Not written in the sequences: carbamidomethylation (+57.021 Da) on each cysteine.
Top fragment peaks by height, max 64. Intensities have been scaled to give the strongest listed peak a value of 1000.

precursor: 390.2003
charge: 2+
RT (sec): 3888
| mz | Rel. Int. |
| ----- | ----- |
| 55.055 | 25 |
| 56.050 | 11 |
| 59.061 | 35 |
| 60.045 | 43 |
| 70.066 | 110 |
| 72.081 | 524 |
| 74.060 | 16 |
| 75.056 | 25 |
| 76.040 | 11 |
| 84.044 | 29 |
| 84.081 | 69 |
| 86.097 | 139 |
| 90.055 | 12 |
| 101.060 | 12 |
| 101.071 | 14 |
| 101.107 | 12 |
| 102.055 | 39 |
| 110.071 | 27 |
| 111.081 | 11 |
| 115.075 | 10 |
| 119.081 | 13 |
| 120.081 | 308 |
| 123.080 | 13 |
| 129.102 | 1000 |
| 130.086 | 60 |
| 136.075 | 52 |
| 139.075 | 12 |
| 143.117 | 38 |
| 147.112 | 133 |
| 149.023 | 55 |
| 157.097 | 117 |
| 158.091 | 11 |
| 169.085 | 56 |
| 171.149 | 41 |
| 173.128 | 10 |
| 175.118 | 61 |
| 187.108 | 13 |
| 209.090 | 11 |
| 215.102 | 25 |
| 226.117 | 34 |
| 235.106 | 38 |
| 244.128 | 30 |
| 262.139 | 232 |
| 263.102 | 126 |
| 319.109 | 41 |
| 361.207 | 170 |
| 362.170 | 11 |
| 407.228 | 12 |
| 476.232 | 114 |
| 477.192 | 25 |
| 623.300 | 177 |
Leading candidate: GVFDVDK
Conf.: 0.99
Modified residues: none; Formula: C35H54N8O12; Calculated monoisotopic mass: 778.3861 Da; Error: -0.1 ppm; Species: Mus musculus; Order not fixed by the main ion series: G1-V2
Fragment ions:
ion	m/z
y1	147.112
y2	262.139
y3	361.207
y4	476.232
y5	623.300
b2	157.097
y1-NH3	130.086
y2-H2O	244.128
a2	129.102
internal-DV-CO	187.108
internal-DV	215.102
internal-FD-CO	235.106
internal-FD	263.102
internal-VFD	362.170
internal-FDVD	477.192
immonium V	72.081
immonium K-NH3	84.081
immonium K	101.107
immonium F	120.081

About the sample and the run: The sample material stems from Mus musculus. The enzyme used for digestion was trypsin. Acquisition details: instrument Q Exactive, fragmentation HCD.